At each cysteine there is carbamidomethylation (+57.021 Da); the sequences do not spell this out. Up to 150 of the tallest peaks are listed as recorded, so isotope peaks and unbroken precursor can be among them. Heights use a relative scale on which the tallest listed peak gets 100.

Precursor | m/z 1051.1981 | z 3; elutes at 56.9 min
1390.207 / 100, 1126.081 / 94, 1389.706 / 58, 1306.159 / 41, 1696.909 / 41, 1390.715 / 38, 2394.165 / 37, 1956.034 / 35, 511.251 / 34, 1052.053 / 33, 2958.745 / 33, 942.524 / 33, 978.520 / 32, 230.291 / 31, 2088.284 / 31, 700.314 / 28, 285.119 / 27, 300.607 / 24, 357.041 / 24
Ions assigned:
942.524	y(8)
1696.909	y(15)
1956.034	y(18) +ATS
978.520	y(18)^2+
1389.706	y(26)^2+
1390.207	y(26)^2+ iso1
1390.715	y(26)^2+ iso2
Top hit: GAASSPASSSVFFATSPLSEAEKEELSVLPR
How sure: 0.60
Competing matches: none
Neutral mass: 3150.572 Da

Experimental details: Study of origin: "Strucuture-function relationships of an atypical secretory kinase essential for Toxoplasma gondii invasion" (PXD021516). The sample was taken from Toxoplasma gondii GT1. Toxoplasma gondii tachyzoites with the rhoptry kinase RON13 knocked down were compared with parental parasites. RON4 was immunoprecipitated and analysed by mass spectrometry to study the RON complex. The study aims to show how RON13 affects phosphorylation and invasion. Proteins were proteolysed with trypsin. The experiment used Q Exactive Plus as its mass spectrometer.